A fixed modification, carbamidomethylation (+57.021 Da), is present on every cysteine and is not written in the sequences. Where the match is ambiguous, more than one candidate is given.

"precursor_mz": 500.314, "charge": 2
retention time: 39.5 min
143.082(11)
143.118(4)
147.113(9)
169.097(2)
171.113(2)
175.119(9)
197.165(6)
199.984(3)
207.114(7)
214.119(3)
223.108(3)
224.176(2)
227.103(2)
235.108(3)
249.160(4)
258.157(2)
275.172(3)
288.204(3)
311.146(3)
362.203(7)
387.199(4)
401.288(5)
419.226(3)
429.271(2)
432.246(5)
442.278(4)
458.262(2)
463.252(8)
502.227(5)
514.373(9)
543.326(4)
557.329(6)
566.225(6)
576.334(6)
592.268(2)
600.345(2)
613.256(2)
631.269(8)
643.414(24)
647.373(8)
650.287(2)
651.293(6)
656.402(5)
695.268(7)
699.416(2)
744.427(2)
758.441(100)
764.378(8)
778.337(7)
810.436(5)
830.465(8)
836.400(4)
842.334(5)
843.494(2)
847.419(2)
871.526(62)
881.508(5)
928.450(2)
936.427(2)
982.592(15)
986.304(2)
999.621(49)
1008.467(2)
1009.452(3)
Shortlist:
  KIDEILLR [99%]
Formula: C45H82N12O13
Monoisotopic mass: 998.6124 Da
Matched intensity: 52%
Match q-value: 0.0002
Observed mass: 998.613 Da
Residues whose order the peaks leave open: none
Fragment annotation:
758.44,y6
871.53,y7
999.62,precursor
643.41,y5
514.37,y4
175.12,y1
401.29,y3
288.20,y2
224.18,b2-H2O

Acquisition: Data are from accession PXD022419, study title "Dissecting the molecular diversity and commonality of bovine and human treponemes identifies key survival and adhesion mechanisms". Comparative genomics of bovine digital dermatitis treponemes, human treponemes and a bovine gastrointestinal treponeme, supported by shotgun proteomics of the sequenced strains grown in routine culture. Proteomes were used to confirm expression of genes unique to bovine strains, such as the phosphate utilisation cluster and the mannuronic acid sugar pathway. Peptides were produced with trypsin as the protease. MS used: Q Exactive.